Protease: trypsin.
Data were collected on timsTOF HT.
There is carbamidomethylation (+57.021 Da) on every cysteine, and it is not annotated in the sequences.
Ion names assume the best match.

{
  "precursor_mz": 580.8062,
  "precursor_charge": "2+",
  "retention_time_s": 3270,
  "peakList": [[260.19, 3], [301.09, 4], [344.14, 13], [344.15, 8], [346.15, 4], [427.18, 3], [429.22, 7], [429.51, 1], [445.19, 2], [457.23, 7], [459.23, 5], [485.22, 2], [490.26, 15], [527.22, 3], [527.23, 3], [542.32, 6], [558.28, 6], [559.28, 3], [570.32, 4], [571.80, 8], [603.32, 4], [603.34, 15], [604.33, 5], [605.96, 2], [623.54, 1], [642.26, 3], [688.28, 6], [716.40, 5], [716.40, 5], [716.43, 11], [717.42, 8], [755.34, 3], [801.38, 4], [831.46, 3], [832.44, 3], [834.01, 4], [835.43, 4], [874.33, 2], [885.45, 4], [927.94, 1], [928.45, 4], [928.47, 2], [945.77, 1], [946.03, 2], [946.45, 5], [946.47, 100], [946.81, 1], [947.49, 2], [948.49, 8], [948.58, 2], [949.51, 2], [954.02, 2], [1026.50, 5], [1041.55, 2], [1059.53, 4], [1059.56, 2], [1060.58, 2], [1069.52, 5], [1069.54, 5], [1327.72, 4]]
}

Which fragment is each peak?
260.19 → y2 +LK
490.26 → y4 +DD
603.34 → y5 +L
716.43 → y6 +I
831.46 → y7 +D
946.47 → y8 +D
1059.56 → y9 +I
445.19 → b4
558.28 → b5 +I
928.47 → y8-H2O
1041.55 → y9-H2O
427.18 → b4-H2O
571.80 → precursor-H2O^2
457.23 → internal IDDI

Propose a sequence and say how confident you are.
TIDDILDDLK
Reliability: confident